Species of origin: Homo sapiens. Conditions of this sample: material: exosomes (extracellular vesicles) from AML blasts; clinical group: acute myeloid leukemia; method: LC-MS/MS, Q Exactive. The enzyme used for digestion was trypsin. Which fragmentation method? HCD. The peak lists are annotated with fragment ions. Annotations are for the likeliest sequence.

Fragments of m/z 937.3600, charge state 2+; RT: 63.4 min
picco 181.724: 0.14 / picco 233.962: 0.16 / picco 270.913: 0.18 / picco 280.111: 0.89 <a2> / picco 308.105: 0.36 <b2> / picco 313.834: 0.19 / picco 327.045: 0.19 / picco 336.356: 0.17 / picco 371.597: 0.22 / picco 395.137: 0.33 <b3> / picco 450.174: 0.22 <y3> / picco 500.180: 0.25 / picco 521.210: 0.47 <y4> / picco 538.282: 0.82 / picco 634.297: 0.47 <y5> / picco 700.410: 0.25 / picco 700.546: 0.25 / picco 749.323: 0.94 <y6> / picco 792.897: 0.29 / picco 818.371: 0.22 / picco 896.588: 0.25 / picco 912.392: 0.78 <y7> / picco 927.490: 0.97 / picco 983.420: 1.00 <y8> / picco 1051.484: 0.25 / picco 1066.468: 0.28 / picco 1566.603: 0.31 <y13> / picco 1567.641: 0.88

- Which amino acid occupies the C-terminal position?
  R, arginine.

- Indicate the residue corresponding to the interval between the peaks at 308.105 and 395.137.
  Spacing 87.032 -> serine (S), residue mass 87.032.

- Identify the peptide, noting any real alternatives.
  C[Carbamidomethyl]FSSDFM[Oxidation]AYDIAC[Carbamidomethyl]DR
How sure: very high
Lower-ranked matches: none close

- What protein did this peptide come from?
  Attractin (ATRN, O75882), residues 585 to 599.

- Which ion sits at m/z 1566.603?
  That's y13 at m/z 1566.603, in other words the last 13 residues (SSDFMAYDIACDR), charge 1+.